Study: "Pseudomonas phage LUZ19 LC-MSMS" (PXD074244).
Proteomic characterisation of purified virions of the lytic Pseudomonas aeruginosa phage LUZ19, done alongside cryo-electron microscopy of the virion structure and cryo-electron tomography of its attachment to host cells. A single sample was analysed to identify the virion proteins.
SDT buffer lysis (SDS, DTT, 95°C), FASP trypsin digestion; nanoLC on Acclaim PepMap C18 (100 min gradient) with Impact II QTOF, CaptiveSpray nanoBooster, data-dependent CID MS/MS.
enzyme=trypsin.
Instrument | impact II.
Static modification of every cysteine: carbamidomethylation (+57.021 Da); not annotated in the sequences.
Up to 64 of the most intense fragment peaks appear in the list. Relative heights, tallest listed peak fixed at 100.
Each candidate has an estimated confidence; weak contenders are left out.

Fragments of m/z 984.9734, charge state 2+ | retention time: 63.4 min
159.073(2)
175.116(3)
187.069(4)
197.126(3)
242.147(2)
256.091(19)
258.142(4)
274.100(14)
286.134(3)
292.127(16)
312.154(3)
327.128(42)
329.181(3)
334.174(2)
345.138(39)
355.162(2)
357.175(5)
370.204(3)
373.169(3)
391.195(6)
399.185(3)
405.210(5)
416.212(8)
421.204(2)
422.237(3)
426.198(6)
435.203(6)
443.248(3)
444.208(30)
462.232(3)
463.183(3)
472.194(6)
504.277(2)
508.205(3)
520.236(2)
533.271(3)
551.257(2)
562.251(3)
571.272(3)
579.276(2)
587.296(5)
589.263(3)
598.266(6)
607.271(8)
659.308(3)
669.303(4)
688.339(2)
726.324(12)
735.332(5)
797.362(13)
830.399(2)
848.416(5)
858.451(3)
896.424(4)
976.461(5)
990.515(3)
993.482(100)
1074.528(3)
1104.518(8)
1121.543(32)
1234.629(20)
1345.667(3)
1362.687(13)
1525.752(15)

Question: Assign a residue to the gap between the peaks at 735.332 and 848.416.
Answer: The step is 113.084; leucine or isoleucine (L/I) has residue mass 113.084 and matches it.

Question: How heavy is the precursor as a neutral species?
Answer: 1967.932 Da, the result of (m/z minus 1.00728) times 2.

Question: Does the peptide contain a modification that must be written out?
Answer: No, none.

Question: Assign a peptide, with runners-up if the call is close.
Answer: DASAVYQLQPVAGAYMER
Assignment confidence: 99%
Runners-up: none

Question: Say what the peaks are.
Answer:
  993.48 y9
  327.13 b4-H2O
  345.14 b4
  1121.54 y10
  444.21 b5
  1234.63 y11
  256.09 b3-H2O
  292.13 internal YQ
  1525.75 y13
  274.10 b3
  1362.69 y12
  797.36 y7
  726.32 y6
  416.21 a5
  607.27 b6
  1104.52 y10-NH3
  426.20 b5-H2O
  598.27 y4
  435.20 y3
  391.20 internal VYQ
  848.42 b8
  735.33 b7
  405.21 internal YQL
  976.46 b9
  669.30 y5
  896.42 y8
  187.07 b2
  589.26 b6-H2O
  175.12 y1
  329.18 internal ASAV
  462.23 internal AVYQ
  533.27 internal YQLQ
  1345.67 y12-NH3
  334.17 internal AVY
  159.07 a2
  579.28 a6
  830.40 b8-H2O

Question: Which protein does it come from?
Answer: Tail tubular protein B (gp34, A9J7C0), residues 658 to 675.